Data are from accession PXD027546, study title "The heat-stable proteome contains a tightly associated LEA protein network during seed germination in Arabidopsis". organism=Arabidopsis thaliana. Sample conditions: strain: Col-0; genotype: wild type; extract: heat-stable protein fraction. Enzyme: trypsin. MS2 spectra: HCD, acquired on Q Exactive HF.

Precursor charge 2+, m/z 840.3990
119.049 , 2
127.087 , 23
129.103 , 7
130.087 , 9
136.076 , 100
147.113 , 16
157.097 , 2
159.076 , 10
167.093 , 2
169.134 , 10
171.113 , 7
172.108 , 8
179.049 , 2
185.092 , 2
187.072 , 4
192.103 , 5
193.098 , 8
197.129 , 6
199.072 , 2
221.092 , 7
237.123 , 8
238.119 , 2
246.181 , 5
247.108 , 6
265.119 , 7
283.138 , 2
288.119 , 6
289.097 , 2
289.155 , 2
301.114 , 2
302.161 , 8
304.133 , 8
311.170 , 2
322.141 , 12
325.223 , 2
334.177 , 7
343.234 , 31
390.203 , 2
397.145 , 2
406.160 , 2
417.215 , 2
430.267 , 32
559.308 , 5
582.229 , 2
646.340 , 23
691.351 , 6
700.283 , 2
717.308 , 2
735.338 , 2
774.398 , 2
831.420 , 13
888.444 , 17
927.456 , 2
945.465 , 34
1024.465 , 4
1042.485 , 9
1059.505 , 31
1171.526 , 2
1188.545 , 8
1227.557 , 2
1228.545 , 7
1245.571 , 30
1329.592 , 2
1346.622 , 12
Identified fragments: {"y1-H2O": 129.103, "y1-NH3": 130.087, "immonium Y": 136.076, "y1": 147.113, "int. SP-CO": 157.097, "int. TG": 159.076, "int. PV-CO": 169.134, "b2": 171.113, "int. SP": 185.092, "int. GE": 187.072, "int. GY-CO": 193.098, "int. PV": 197.129, "int. GY": 221.092, "int. YT-CO": 237.123, "y2": 246.181, "int. YT-H2O": 247.108, "int. YT": 265.119, "int. TGE": 288.119, "int. GEN": 301.114, "int. GYT": 322.141, "y3-H2O": 325.223, "b3": 334.177, "y3": 343.234, "b4-H2O": 417.215, "y4": 430.267, "y5": 559.308, "y6": 646.340, "b7": 735.338, "y7": 774.398, "y8": 831.420, "y9": 888.444, "y10-H2O": 927.456, "y10": 945.465, "y11-NH3": 1042.485, "y11": 1059.505, "y12-NH3": 1171.526, "y12": 1188.545, "y13-H2O": 1227.557, "y13-NH3": 1228.545, "y13": 1245.571, "y14-NH3": 1329.592, "y14": 1346.622}
Peptide matches:
#1 LGYTGENGGGQSESPVK, 0.99
Modifications: none | Molecular formula: C70H110N20O28 | Theoretical neutral mass: 1678.7798 Da | Mass error: +2.1 ppm | Backbone bonds with an ion: 15 of 16 | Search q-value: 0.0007 | Measured neutral mass: 1678.783 Da | Order taken from the database: L1-G2